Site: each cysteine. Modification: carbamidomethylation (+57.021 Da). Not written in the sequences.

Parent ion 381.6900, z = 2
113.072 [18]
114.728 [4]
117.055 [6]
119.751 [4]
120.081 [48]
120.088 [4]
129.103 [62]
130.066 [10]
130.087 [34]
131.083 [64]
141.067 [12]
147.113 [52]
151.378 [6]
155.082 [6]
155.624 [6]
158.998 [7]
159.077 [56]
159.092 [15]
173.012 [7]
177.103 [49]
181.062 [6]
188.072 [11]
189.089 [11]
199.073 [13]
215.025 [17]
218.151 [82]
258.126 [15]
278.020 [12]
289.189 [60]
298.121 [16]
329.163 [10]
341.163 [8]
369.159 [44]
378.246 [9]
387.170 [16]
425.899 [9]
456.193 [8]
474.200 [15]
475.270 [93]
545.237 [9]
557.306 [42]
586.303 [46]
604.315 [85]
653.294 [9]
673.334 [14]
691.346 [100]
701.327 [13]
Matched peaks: 147.11 y1 +K, 218.15 y2 +A, 289.19 y3 +A, 475.27 y4 +W, 604.32 y5 +E, 691.35 y6 +S, 159.08 b2 +AS, 474.20 b4 +EW, 545.24 b5 +A, 129.10 y1-H2O, 130.09 y1-NH3, 586.30 y5-H2O, 673.33 y6-H2O, 141.07 b2-H2O, 456.19 b4-H2O, 131.08 a2, 258.13 internal WA, 329.16 internal WAA, 369.16 internal EWA-H2O, 387.17 internal EWA, 159.09 immonium W
Interpretation: ASEWAAK, probability 0.90
Mods: none | Mass error: -7.0 ppm | Matched intensity: 72% | Measured neutral mass: 761.365 Da

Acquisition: The specimen is from Homo sapiens. MS2 fragmentation method: HCD.